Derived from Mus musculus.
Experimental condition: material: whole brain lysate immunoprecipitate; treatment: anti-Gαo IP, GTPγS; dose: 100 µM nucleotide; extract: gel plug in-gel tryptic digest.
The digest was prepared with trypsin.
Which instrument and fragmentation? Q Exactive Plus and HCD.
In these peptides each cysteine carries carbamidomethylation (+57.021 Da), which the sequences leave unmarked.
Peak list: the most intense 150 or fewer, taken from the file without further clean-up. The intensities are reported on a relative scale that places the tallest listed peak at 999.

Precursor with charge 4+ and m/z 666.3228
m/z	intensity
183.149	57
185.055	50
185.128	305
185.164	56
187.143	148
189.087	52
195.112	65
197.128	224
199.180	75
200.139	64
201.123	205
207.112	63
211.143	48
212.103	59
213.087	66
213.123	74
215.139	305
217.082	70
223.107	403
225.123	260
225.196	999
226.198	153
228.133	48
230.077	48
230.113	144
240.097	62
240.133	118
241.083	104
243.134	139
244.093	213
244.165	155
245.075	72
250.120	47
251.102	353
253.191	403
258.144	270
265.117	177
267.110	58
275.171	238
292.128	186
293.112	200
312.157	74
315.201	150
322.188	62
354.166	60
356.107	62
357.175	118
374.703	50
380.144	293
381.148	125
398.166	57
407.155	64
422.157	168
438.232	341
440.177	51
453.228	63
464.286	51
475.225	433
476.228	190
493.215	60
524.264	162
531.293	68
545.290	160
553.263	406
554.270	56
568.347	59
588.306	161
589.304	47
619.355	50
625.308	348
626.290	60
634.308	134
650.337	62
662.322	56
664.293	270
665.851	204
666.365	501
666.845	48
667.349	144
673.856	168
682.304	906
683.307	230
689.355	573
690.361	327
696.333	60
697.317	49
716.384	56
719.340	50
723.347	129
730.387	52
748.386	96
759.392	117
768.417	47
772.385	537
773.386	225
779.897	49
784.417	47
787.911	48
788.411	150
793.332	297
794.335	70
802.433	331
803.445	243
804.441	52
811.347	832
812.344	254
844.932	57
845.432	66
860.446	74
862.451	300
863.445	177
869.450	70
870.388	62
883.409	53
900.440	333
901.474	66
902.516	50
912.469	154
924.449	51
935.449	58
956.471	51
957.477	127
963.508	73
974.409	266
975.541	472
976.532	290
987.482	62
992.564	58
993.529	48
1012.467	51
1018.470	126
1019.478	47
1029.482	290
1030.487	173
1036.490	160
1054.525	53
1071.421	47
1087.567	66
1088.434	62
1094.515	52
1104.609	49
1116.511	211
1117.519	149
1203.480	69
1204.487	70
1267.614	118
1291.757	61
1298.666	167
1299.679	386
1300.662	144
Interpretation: [Delta:H(2)C(2)]-LLTQHENIKNEIDNYEEDYQK
ID confidence: 85%
PTMs: an acetaldehyde adduct on the N-terminus | Precursor error: +2.3 ppm | Backbone bonds with an ion: 12 of 20 | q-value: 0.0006 | Source protein: Spectrin beta chain, non-erythrocytic 1 (Sptbn1, Q62261) | Position in protein: 1100-1120 | Organism: Mus musculus | Stretches of unproven order: L1-L2, T3-H5, N7-E11, Q20-K21
What each peak is: 225.196 = a2 | 682.304 = y5 | 811.347 = y6 | 553.263 = y4 | 253.191 = b2 | 438.232 = y3 | 793.332 = y6-H2O | 258.144 = y2-NH3 | 664.293 = y5-H2O | 974.409 = y7 | 812.344 = y6 isotope | 275.171 = y2 | 683.307 = y5 isotope | 422.157 = internal YEE | 673.856 = b11^2+ | 226.198 = a2 isotope | 381.148 = internal HEN | 357.175 = internal ENI | 1204.487 = y9 isotope | 794.335 = y6-H2O isotope | 1203.480 = y9 | 845.432 = b14^2+ isotope | 407.155 = internal NYE | 844.932 = b14^2+ | 554.270 = y4 isotope | 464.286 = b4-H2O | 374.703 = b6^2+ | 619.355 = b5 | 787.911 = b13^2+ | 1071.421 = y8-NH3